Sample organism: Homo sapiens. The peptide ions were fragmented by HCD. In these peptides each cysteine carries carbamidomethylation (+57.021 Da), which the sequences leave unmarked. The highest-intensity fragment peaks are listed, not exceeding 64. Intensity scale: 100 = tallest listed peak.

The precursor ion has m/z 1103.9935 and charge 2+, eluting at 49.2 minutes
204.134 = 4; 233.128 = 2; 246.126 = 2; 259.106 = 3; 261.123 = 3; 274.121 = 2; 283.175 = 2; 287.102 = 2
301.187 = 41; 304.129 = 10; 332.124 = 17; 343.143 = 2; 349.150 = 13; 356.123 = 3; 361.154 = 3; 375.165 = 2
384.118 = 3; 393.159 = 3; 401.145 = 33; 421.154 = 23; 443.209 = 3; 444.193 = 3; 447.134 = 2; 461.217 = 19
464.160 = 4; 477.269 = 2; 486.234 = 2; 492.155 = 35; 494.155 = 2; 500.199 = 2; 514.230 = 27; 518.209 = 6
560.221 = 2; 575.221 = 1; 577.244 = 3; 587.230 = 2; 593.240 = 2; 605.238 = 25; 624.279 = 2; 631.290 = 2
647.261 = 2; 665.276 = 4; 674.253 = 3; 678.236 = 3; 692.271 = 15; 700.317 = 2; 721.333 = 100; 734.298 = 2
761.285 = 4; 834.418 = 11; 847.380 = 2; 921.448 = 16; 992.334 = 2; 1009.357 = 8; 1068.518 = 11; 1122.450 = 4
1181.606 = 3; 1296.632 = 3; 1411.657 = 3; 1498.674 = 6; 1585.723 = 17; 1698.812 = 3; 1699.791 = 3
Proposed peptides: {"(ac)-EYCITSDDLFSLPYCPGK": "90%"}
Modified residues: acetylation on the N-terminus | Calculated monoisotopic mass: 2205.9599 Da | Precursor mass error: +5.7 ppm | Bonds covered: 12 of 17 | Taxon: Homo sapiens | Measured neutral mass: 2205.972 Da | Order not shown by the fragments: E1-T5, G17-K18
Fragment matches: 204.134 -> y2, 233.128 -> int(PY-CO), 246.126 -> int(CI-CO), 261.123 -> int(PY), 274.121 -> int(CI), 283.175 -> y3-H2O, 301.187 -> y3, 421.154 -> int(PYC), 443.209 -> y4-H2O, 444.193 -> y4-NH3, 461.217 -> y4, 518.209 -> int(PYCP), 624.279 -> y5, 721.333 -> y6, 834.418 -> y7, 921.448 -> y8, 1068.518 -> y9, 1181.606 -> y10, 1296.632 -> y11, 1411.657 -> y12, 1498.674 -> y13